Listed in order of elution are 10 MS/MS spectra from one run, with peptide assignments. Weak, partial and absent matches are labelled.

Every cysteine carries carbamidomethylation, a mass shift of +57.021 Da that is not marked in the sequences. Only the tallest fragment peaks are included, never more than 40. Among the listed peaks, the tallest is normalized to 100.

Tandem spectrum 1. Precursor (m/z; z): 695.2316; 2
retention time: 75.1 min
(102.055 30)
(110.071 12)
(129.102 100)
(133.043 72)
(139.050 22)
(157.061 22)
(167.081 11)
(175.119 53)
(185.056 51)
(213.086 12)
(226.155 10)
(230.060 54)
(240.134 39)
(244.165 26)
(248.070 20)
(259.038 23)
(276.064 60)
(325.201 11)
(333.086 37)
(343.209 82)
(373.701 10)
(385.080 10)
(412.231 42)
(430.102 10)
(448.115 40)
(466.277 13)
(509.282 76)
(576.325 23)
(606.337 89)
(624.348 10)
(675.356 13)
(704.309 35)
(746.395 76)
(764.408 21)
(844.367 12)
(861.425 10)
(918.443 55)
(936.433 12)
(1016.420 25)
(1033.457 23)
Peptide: CDGDAS(ph)PPS(ph)PAR, probability 99%
Mods: phosphorylation on S6 and phosphorylation on S9; Intensity explained: 49%; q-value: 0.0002; From protein: Histone RNA hairpin-binding protein (SLBP, Q14493); Location: 15-26
Peak identities:
(102.055 30) [unassigned]
(110.071 12) [unassigned]
(129.102 100) [unassigned]
(133.043 72) [a1+]
(139.050 22) [unassigned]
(157.061 22) [unassigned]
(167.081 11) [unassigned]
(175.119 53) [y1+]
(185.056 51) [unassigned]
(213.086 12) [unassigned]
(226.155 10) [unassigned]
(230.060 54) [unassigned]
(240.134 39) [unassigned]
(244.165 26) [unassigned]
(248.070 20) [a2+]
(259.038 23) [unassigned]
(276.064 60) [b2+]
(325.201 11) [y3-H2O+]
(333.086 37) [b3+]
(343.209 82) [y3+]
(373.701 10) [unassigned]
(385.080 10) [unassigned]
(412.231 42) [y4-H3PO4+]
(430.102 10) [b4-H2O+]
(448.115 40) [b4+]
(466.277 13) [unassigned]
(509.282 76) [y5-H3PO4+]
(576.325 23) [unassigned]
(606.337 89) [y6-H3PO4+]
(624.348 10) [unassigned]
(675.356 13) [unassigned]
(704.309 35) [y6+]
(746.395 76) [unassigned]
(764.408 21) [unassigned]
(844.367 12) [y8-H3PO4+]
(861.425 10) [unassigned]
(918.443 55) [unassigned]
(936.433 12) [unassigned]
(1016.420 25) [y10-H3PO4+]
(1033.457 23) [unassigned]

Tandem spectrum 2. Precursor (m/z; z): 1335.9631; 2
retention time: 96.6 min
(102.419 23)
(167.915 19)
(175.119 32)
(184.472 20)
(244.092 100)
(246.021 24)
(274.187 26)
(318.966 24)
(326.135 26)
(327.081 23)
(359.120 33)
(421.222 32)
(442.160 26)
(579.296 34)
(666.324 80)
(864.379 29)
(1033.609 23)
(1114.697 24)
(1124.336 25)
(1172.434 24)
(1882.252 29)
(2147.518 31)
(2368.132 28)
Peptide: EVDQDDEENS(ph)EEDEM(ox)DSGTM(ox)VR, probability 85%
Mods: phosphorylation on S10, oxidation on M15 and oxidation on M20; Intensity explained: 36%; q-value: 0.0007; From protein: Serine/threonine-protein kinase 4 (STK4, Q13043); Location: 311-332
Peak identities:
(102.419 23) [unassigned]
(167.915 19) [unassigned]
(175.119 32) [y1+]
(184.472 20) [unassigned]
(244.092 100) [unassigned]
(246.021 24) [unassigned]
(274.187 26) [y2+]
(318.966 24) [unassigned]
(326.135 26) [b3-H2O+]
(327.081 23) [unassigned]
(359.120 33) [internal DQD]
(421.222 32) [y3+]
(442.160 26) [unassigned]
(579.296 34) [y5+]
(666.324 80) [y6+]
(864.379 29) [unassigned]
(1033.609 23) [unassigned]
(1114.697 24) [unassigned]
(1124.336 25) [unassigned]
(1172.434 24) [unassigned]
(1882.252 29) [unassigned]
(2147.518 31) [unassigned]
(2368.132 28) [unassigned]

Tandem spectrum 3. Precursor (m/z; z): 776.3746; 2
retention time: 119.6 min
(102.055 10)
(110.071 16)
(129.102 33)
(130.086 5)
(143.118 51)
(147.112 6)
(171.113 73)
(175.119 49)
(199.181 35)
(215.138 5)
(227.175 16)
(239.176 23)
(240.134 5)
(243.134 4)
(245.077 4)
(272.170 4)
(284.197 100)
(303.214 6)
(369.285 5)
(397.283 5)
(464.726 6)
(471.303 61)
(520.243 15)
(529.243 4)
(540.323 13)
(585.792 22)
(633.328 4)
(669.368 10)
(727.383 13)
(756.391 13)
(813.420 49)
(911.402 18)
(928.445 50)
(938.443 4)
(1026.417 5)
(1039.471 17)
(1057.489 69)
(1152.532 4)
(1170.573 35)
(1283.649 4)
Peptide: GILLEDGSES(ph)PAKR, probability 99%
Mods: phosphorylation on S10; Intensity explained: 83%; From protein: Retinoblastoma-like protein 2 (RBL2, Q08999); Location: 1103-1116
Peak identities:
(102.055 10) [Imm-E]
(110.071 16) [unassigned]
(129.102 33) [unassigned]
(130.086 5) [unassigned]
(143.118 51) [a2+]
(147.112 6) [unassigned]
(171.113 73) [b2+]
(175.119 49) [y1+]
(199.181 35) [internal IL-CO]
(215.138 5) [internal LE-CO]
(227.175 16) [internal IL]
(239.176 23) [unassigned]
(240.134 5) [unassigned]
(243.134 4) [internal LE]
(245.077 4) [internal ED]
(272.170 4) [unassigned]
(284.197 100) [b3+]
(303.214 6) [y2+]
(369.285 5) [a4+]
(397.283 5) [b4+]
(464.726 6) [y9-H3PO4++]
(471.303 61) [y4+]
(520.243 15) [unassigned]
(529.243 4) [y10-H3PO4++]
(540.323 13) [y5-H3PO4+]
(585.792 22) [y11-H3PO4++]
(633.328 4) [unassigned]
(669.368 10) [y6-H3PO4+]
(727.383 13) [prec-H3PO4++]
(756.391 13) [unassigned]
(813.420 49) [y8-H3PO4+]
(911.402 18) [y8+]
(928.445 50) [y9-H3PO4+]
(938.443 4) [unassigned]
(1026.417 5) [y9+]
(1039.471 17) [unassigned]
(1057.489 69) [y10-H3PO4+]
(1152.532 4) [unassigned]
(1170.573 35) [y11-H3PO4+]
(1283.649 4) [y12-H3PO4+]

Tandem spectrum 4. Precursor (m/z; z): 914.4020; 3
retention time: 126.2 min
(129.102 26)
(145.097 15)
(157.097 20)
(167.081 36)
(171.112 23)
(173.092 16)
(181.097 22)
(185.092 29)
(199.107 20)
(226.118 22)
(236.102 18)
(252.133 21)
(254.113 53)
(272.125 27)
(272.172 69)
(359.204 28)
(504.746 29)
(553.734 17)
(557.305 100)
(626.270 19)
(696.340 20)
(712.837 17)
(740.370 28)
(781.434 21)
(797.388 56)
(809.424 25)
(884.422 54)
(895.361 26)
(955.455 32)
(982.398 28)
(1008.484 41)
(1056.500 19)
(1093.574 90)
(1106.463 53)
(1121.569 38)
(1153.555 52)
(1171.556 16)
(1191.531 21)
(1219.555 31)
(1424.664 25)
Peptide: ATAS(ph)PRPSSGNIPSSPTASGGGS(ph)PTSPR, probability 60%; alternatively ATASPRPS(ph)SGNIPSSPTASGGGS(ph)PTSPR, probability 15%; alternatively ATASPRPSS(ph)GNIPSSPTASGGGS(ph)PTSPR, probability 10%
From protein: Bridging integrator 2 (BIN2, Q9UBW5); Location: 422-449
Peak identities, assuming the first:
(129.102 26) [unassigned]
(145.097 15) [a2+]
(157.097 20) [internal PS-CO]
(167.081 36) [internal PS-H2O]
(171.112 23) [internal PT-CO]
(173.092 16) [b2+]
(181.097 22) [internal PT-H2O]
(185.092 29) [internal PS]
(199.107 20) [internal PT]
(226.118 22) [b3-H2O+]
(236.102 18) [unassigned]
(252.133 21) [unassigned]
(254.113 53) [internal PSS-H2O]
(272.125 27) [internal PSS]
(272.172 69) [y2+]
(359.204 28) [y3+]
(504.746 29) [b11-H3PO4++]
(553.734 17) [b11++]
(557.305 100) [y5+]
(626.270 19) [y13++]
(696.340 20) [unassigned]
(712.837 17) [y16-H3PO4++]
(740.370 28) [y8-H3PO4+]
(781.434 21) [unassigned]
(797.388 56) [y9-H3PO4+]
(809.424 25) [unassigned]
(884.422 54) [y10-H3PO4+]
(895.361 26) [y9+]
(955.455 32) [y11-H3PO4+]
(982.398 28) [y10+]
(1008.484 41) [b11-H3PO4+]
(1056.500 19) [y12-H3PO4+]
(1093.574 90) [unassigned]
(1106.463 53) [b11+]
(1121.569 38) [b12-H3PO4+]
(1153.555 52) [y13-H3PO4+]
(1171.556 16) [unassigned]
(1191.531 21) [unassigned]
(1219.555 31) [b12+]
(1424.664 25) [y16-H3PO4+]

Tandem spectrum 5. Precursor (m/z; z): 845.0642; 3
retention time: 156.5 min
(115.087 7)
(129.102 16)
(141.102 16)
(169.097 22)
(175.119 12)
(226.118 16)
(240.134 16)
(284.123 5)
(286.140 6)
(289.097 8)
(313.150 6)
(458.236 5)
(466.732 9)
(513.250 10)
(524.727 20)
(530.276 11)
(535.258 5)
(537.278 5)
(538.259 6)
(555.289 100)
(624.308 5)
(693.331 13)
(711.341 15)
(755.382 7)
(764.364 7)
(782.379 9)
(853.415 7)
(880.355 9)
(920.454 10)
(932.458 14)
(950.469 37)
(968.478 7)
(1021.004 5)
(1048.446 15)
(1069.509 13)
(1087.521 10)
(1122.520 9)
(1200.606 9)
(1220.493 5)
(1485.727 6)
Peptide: KLCQPQSTGSLLGDPAASS(ph)PPGER, probability 95%
Mods: phosphorylation on S19; Intensity explained: 83%; From protein: RNA polymerase II elongation factor ELL (ELL, P55199); Location: 291-314
Peak identities:
(115.087 7) [unassigned]
(129.102 16) [unassigned]
(141.102 16) [internal PA-CO]
(169.097 22) [internal PA]
(175.119 12) [y1+]
(226.118 16) [internal QP]
(240.134 16) [internal PAA]
(284.123 5) [internal DPA]
(286.140 6) [internal LGD]
(289.097 8) [internal CQ]
(313.150 6) [internal PQS]
(458.236 5) [y4+]
(466.732 9) [unassigned]
(513.250 10) [b4-NH3+]
(524.727 20) [y10++]
(530.276 11) [b4+]
(535.258 5) [b10-H2O++]
(537.278 5) [y5-H2O+]
(538.259 6) [y5-NH3+]
(555.289 100) [y5+]
(624.308 5) [y6-H3PO4+]
(693.331 13) [unassigned]
(711.341 15) [y7-H3PO4+]
(755.382 7) [b6+]
(764.364 7) [unassigned]
(782.379 9) [y8-H3PO4+]
(853.415 7) [y9-H3PO4+]
(880.355 9) [y8+]
(920.454 10) [unassigned]
(932.458 14) [unassigned]
(950.469 37) [y10-H3PO4+]
(968.478 7) [unassigned]
(1021.004 5) [unassigned]
(1048.446 15) [y10+]
(1069.509 13) [b10-H2O+]
(1087.521 10) [b10+]
(1122.520 9) [y12-H3PO4+]
(1200.606 9) [b11+]
(1220.493 5) [y12+]
(1485.727 6) [b14+]

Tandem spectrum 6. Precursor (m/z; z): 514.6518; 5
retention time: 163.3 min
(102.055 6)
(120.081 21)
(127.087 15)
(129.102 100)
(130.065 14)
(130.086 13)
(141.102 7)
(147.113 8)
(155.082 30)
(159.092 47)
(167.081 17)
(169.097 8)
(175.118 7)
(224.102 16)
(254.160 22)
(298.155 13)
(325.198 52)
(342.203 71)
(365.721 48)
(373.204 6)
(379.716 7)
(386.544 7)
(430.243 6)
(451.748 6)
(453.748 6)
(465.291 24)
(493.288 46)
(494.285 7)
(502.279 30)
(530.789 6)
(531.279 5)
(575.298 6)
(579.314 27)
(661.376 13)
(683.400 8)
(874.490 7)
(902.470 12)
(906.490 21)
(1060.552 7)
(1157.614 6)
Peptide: RPAPAVS(ph)PGSWKPGPPGS(ph)PRPWK, probability 95%
Mods: phosphorylation on S7 and phosphorylation on S18; Intensity explained: 75%; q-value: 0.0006; From protein: Chromosome alignment-maintaining phosphoprotein 1 (CHAMP1, Q96JM3); Location: 302-324
Peak identities:
(102.055 6) [unassigned]
(120.081 21) [unassigned]
(127.087 15) [internal PG-CO]
(129.102 100) [y1-H2O+]
(130.065 14) [unassigned]
(130.086 13) [y1-NH3+]
(141.102 7) [internal PA-CO]
(147.113 8) [y1+]
(155.082 30) [internal PG]
(159.092 47) [Imm-W]
(167.081 17) [unassigned]
(169.097 8) [internal PA]
(175.118 7) [unassigned]
(224.102 16) [unassigned]
(254.160 22) [b2+]
(298.155 13) [unassigned]
(325.198 52) [b3+]
(342.203 71) [y5++]
(365.721 48) [unassigned]
(373.204 6) [unassigned]
(379.716 7) [b8-H3PO4++]
(386.544 7) [unassigned]
(430.243 6) [y3+]
(451.748 6) [b10-H3PO4++]
(453.748 6) [y8-H3PO4++]
(465.291 24) [a5+]
(493.288 46) [b5+]
(494.285 7) [unassigned]
(502.279 30) [y9-H3PO4++]
(530.789 6) [y10-H3PO4++]
(531.279 5) [unassigned]
(575.298 6) [unassigned]
(579.314 27) [y11-H3PO4++]
(661.376 13) [b7-H3PO4+]
(683.400 8) [y5+]
(874.490 7) [unassigned]
(902.470 12) [unassigned]
(906.490 21) [y8-H3PO4+]
(1060.552 7) [unassigned]
(1157.614 6) [y11-H3PO4+]

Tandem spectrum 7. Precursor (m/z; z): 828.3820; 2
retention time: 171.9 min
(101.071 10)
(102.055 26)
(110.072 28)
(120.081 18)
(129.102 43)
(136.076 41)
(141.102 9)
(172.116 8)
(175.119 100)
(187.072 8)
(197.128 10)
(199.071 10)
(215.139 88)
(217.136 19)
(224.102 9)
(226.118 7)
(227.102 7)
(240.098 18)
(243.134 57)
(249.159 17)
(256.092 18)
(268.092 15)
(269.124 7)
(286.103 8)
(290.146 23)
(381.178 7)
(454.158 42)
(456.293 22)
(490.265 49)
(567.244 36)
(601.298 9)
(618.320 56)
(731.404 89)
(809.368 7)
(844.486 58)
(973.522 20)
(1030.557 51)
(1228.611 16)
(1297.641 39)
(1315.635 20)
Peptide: LESS(ph)EGEIIQTVDR, probability 90%; alternatively LES(ph)SEGEIIQTVDR, probability 10%
Mods: phosphorylation on S4; Intensity explained: 60%; From protein: Protein SCAF11 (SCAF11, Q99590); Location: 611-624
Peak identities, assuming the first:
(101.071 10) [Imm-Q]
(102.055 26) [Imm-E]
(110.072 28) [unassigned]
(120.081 18) [unassigned]
(129.102 43) [unassigned]
(136.076 41) [unassigned]
(141.102 9) [unassigned]
(172.116 8) [unassigned]
(175.119 100) [y1+]
(187.072 8) [internal EG]
(197.128 10) [unassigned]
(199.071 10) [unassigned]
(215.139 88) [a2+]
(217.136 19) [unassigned]
(224.102 9) [unassigned]
(226.118 7) [unassigned]
(227.102 7) [unassigned]
(240.098 18) [unassigned]
(243.134 57) [b2+]
(249.159 17) [unassigned]
(256.092 18) [unassigned]
(268.092 15) [unassigned]
(269.124 7) [unassigned]
(286.103 8) [unassigned]
(290.146 23) [y2+]
(381.178 7) [unassigned]
(454.158 42) [unassigned]
(456.293 22) [unassigned]
(490.265 49) [y4+]
(567.244 36) [unassigned]
(601.298 9) [y5-NH3+]
(618.320 56) [y5+]
(731.404 89) [y6+]
(809.368 7) [unassigned]
(844.486 58) [y7+]
(973.522 20) [y8+]
(1030.557 51) [y9+]
(1228.611 16) [y11-H3PO4+]
(1297.641 39) [unassigned]
(1315.635 20) [y12-H3PO4+]

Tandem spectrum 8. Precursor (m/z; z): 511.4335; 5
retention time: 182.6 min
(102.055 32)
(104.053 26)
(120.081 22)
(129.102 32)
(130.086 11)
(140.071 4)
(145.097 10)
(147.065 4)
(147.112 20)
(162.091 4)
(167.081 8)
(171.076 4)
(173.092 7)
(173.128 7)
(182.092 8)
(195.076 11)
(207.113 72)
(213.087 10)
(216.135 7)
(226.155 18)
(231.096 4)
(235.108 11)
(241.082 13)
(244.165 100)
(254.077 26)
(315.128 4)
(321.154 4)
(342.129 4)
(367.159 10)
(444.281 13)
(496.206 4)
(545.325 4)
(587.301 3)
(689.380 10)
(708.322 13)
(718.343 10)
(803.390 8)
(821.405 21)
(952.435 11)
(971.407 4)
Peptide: SFSKEELMSSDLEET(ph)AGSTSIPK, probability 35%; alternatively SFSKEELMSS(ph)DLEETAGSTSIPK, probability 30%; alternatively SFSKEELMS(ph)SDLEETAGSTSIPK, probability 20%
From protein: Nucleolar protein 56 (NOP56, O00567); Location: 511-533
Peak identities, assuming the first:
(102.055 32) [Imm-E]
(104.053 26) [Imm-M]
(120.081 22) [Imm-F]
(129.102 32) [y1-H2O+]
(130.086 11) [y1-NH3+]
(140.071 4) [unassigned]
(145.097 10) [unassigned]
(147.065 4) [unassigned]
(147.112 20) [y1+]
(162.091 4) [unassigned]
(167.081 8) [unassigned]
(171.076 4) [unassigned]
(173.092 7) [unassigned]
(173.128 7) [unassigned]
(182.092 8) [unassigned]
(195.076 11) [unassigned]
(207.113 72) [a2+]
(213.087 10) [unassigned]
(216.135 7) [internal SK]
(226.155 18) [y2-H2O+]
(231.096 4) [unassigned]
(235.108 11) [b2+]
(241.082 13) [unassigned]
(244.165 100) [y2+]
(254.077 26) [unassigned]
(315.128 4) [unassigned]
(321.154 4) [unassigned]
(342.129 4) [unassigned]
(367.159 10) [unassigned]
(444.281 13) [y4+]
(496.206 4) [unassigned]
(545.325 4) [y5+]
(587.301 3) [unassigned]
(689.380 10) [y7+]
(708.322 13) [b6+]
(718.343 10) [unassigned]
(803.390 8) [b7-H2O+]
(821.405 21) [b7+]
(952.435 11) [b8+]
(971.407 4) [unassigned]

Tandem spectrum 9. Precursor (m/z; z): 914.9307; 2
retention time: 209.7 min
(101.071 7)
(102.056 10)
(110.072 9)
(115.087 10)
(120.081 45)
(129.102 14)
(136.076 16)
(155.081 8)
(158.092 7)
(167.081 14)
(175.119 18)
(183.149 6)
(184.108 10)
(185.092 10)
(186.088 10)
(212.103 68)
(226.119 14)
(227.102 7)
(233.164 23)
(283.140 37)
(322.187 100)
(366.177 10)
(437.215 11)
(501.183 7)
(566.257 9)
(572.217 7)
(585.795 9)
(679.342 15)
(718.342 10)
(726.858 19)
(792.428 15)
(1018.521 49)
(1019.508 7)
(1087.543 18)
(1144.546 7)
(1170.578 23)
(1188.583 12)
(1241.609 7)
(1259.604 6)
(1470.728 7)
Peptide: LFPNATS(ph)PELLEDFR, probability 98%
Mods: phosphorylation on S7; Intensity explained: 68%; From protein: Microtubule organization protein AKNA (AKNA, Q7Z591); Location: 46-60
Peak identities:
(101.071 7) [unassigned]
(102.056 10) [Imm-E]
(110.072 9) [unassigned]
(115.087 10) [unassigned]
(120.081 45) [Imm-F]
(129.102 14) [unassigned]
(136.076 16) [unassigned]
(155.081 8) [unassigned]
(158.092 7) [y1-NH3+]
(167.081 14) [unassigned]
(175.119 18) [y1+]
(183.149 6) [unassigned]
(184.108 10) [internal PN-CO]
(185.092 10) [unassigned]
(186.088 10) [internal NA]
(212.103 68) [internal PN]
(226.119 14) [unassigned]
(227.102 7) [internal PE]
(233.164 23) [a2+]
(283.140 37) [internal PNA]
(322.187 100) [y2+]
(366.177 10) [unassigned]
(437.215 11) [y3+]
(501.183 7) [unassigned]
(566.257 9) [y4+]
(572.217 7) [unassigned]
(585.795 9) [unassigned]
(679.342 15) [y5+]
(718.342 10) [unassigned]
(726.858 19) [unassigned]
(792.428 15) [y6+]
(1018.521 49) [y8+]
(1019.508 7) [unassigned]
(1087.543 18) [y9-H3PO4+]
(1144.546 7) [unassigned]
(1170.578 23) [unassigned]
(1188.583 12) [y10-H3PO4+]
(1241.609 7) [unassigned]
(1259.604 6) [unassigned]
(1470.728 7) [y13-H3PO4+]

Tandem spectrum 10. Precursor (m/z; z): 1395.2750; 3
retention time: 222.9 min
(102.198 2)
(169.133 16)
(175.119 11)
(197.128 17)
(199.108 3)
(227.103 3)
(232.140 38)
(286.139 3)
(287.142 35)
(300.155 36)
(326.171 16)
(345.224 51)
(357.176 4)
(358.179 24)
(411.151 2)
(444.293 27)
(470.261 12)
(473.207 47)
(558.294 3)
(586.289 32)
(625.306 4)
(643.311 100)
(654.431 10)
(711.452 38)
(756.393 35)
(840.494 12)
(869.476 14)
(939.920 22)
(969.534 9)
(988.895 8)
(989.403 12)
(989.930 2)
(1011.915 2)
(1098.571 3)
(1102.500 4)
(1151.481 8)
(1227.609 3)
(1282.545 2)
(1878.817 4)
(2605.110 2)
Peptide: (ac)-MLADLGLIGTIGEDDEVPVEPES(ph)DS(ph)GDEEEEGPIVLGR, probability 75%; alternatively (ac)-MLADLGLIGT(ph)IGEDDEVPVEPESDS(ph)GDEEEEGPIVLGR, probability 15%; alternatively (ac)-MLADLGLIGT(ph)IGEDDEVPVEPES(ph)DSGDEEEEGPIVLGR, probability 10%
From protein: Probable ATP-dependent RNA helicase DDX27 (DDX27, Q96GQ7); Location: 1-38
Peak identities, assuming the first:
(102.198 2) [unassigned]
(169.133 16) [internal VP-CO]
(175.119 11) [y1+]
(197.128 17) [internal VP]
(199.108 3) [internal EP-CO]
(227.103 3) [internal EP]
(232.140 38) [y2+]
(286.139 3) [internal DLG]
(287.142 35) [b2+]
(300.155 36) [internal LAD]
(326.171 16) [internal EVP]
(345.224 51) [y3+]
(357.176 4) [internal ADLG]
(358.179 24) [b3+]
(411.151 2) [unassigned]
(444.293 27) [y4+]
(470.261 12) [unassigned]
(473.207 47) [b4+]
(558.294 3) [a5+]
(586.289 32) [b5+]
(625.306 4) [b6-H2O+]
(643.311 100) [b6+]
(654.431 10) [y6+]
(711.452 38) [y7+]
(756.393 35) [b7+]
(840.494 12) [y8+]
(869.476 14) [b8+]
(939.920 22) [unassigned]
(969.534 9) [y9+]
(988.895 8) [unassigned]
(989.403 12) [unassigned]
(989.930 2) [unassigned]
(1011.915 2) [unassigned]
(1098.571 3) [y10+]
(1102.500 4) [unassigned]
(1151.481 8) [y21-H3PO4++]
(1227.609 3) [y11+]
(1282.545 2) [unassigned]
(1878.817 4) [unassigned]
(2605.110 2) [unassigned]

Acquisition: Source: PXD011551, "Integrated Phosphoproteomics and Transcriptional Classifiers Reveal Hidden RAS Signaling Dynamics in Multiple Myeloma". Sample: Homo sapiens. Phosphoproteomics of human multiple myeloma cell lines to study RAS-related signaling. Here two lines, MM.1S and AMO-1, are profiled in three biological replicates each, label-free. Experimental condition: health: multiple myeloma; strain: MM.1S; extract: phosphopeptide enrichment (Fe3+-IMAC). Proteolysis: trypsin. MS2 spectra: HCD, acquired on Q Exactive Plus.